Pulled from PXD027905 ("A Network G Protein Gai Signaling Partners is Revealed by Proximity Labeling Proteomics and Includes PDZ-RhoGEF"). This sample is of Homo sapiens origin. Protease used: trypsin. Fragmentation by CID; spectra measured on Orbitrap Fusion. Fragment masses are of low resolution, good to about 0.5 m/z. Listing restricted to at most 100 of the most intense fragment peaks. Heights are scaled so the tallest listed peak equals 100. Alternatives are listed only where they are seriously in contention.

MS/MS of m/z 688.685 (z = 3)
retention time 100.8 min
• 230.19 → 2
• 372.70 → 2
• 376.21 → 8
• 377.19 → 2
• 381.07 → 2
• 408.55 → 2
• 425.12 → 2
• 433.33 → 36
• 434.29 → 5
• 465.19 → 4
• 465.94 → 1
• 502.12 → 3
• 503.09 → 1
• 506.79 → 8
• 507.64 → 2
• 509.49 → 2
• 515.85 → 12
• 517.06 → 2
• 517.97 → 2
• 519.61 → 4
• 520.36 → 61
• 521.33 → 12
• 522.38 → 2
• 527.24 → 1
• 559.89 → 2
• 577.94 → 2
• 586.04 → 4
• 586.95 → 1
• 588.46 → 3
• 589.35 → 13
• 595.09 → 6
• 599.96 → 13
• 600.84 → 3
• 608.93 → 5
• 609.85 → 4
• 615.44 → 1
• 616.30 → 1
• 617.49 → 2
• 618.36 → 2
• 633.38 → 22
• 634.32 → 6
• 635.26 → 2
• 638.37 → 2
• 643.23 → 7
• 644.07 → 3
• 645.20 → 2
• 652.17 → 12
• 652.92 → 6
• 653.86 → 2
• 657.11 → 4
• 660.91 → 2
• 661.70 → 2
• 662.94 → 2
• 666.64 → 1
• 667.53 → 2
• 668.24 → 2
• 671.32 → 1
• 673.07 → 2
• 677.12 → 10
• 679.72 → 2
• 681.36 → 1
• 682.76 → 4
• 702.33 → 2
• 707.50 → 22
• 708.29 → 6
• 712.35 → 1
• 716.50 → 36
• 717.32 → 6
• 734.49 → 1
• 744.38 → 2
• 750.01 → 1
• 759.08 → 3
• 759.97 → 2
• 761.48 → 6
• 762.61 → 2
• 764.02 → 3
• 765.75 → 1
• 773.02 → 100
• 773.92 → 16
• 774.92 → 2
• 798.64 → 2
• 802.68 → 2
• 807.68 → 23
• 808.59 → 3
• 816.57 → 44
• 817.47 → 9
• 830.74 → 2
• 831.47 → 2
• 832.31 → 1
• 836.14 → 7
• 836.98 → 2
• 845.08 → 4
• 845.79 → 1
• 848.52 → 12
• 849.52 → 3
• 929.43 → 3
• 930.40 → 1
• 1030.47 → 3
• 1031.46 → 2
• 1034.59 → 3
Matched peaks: y1 at 376.21, y2 at 433.33, y3 at 520.36, y4 at 633.38, y5 at 761.48, y6 at 848.52, y7 at 1034.59, b5 at 929.43, b5^2 at 465.19, b6 at 1030.47, b6^2 at 515.85, b7^2 at 608.93, b8^2 at 652.17, b9^2 at 716.50, b10^2 at 773.02, b11^2 at 816.57, b12^2 at 845.08, b7-H2O^2 at 599.96, b9-H2O^2 at 707.50, b11-H2O^2 at 807.68, y1 iso1 at 377.19, y2 iso1 at 434.29, y3 iso1 at 521.33, y4 iso1 at 634.32, y5 iso1 at 762.61, y6 iso1 at 849.52, b5 iso1 at 930.40, b6 iso1 at 1031.46
Plausible peptides: {"(tmt)-C(cam)HC(cam)ELTWSQLSGK(tmt)": "very high"}
Mods: a TMT 6/10/11-plex tag on the N-terminus, carbamidomethylation on C1, carbamidomethylation on C3 and a TMT 6/10/11-plex tag on K13
Theoretical neutral mass: 2063.0334 Da
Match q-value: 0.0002
Source protein: Protein mono-ADP-ribosyltransferase PARP14 (PARP14, Q460N5)
Organism: Homo sapiens